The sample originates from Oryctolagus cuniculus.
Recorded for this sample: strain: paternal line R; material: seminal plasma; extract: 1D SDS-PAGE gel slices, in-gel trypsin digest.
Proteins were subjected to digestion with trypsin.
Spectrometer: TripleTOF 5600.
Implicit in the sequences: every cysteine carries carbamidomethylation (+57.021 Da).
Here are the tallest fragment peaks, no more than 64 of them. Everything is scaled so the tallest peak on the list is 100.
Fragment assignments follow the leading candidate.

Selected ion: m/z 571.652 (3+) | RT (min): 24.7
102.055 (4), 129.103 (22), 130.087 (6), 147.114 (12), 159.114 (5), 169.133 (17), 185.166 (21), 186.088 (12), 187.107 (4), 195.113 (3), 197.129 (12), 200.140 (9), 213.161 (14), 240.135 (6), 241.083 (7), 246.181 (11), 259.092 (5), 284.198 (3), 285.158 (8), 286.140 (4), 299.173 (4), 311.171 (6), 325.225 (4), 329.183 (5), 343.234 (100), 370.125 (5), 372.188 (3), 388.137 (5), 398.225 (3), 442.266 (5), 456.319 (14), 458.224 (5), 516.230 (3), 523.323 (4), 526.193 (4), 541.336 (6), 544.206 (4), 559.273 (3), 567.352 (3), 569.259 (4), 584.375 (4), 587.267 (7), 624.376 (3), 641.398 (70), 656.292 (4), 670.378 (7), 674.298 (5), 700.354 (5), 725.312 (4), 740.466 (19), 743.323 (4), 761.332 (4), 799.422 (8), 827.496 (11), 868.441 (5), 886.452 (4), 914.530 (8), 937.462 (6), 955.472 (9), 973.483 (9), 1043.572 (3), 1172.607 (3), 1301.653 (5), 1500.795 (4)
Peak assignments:
- imm(E), 102.055
- y1-H2O, 129.103
- y1-NH3, 130.087
- y1, 147.114
- SV-CO internal, 159.114
- PV-CO internal, 169.133
- a2, 185.166
- GQ internal, 186.088
- SV internal, 187.107
- PV internal, 197.129
- AK internal, 200.140
- b2, 213.161
- EE-H2O internal, 241.083
- y2, 246.181
- EE internal, 259.092
- b3, 284.198
- VGQ internal, 285.158
- GQI internal, 299.173
- AKE-H2O internal, 311.171
- y3-H2O, 325.225
- AKE internal, 329.183
- y3, 343.234
- EEE-H2O internal, 370.125
- SVGQ internal, 372.188
- EEE internal, 388.137
- LAKE internal, 442.266
- y4, 456.319
- AKEE internal, 458.224
- KEEE internal, 516.230
- b5-H2O, 523.323
- b5, 541.336
- y5-NH3, 567.352
- y5, 584.375
- y6-NH3, 624.376
- y6, 641.398
- b6, 670.378
- y7, 740.466
- b7, 799.422
- y8, 827.496
- b8-H2O, 868.441
- b8, 886.452
- y9, 914.530
- b9-H2O, 955.472
- b9, 973.483
- y10, 1043.572
- y11, 1172.607
- y12, 1301.653
- y14, 1500.795
Rank 1: VLAKEEESSVGQIPVK (confidence 0.99)
PTMs: none | Formula: C75H129N19O26 | Calculated monoisotopic mass: 1711.9356 Da | Species: Oryctolagus cuniculus | Precursor neutral mass: 1711.934 Da | Residues whose order the peaks leave open: V1-L2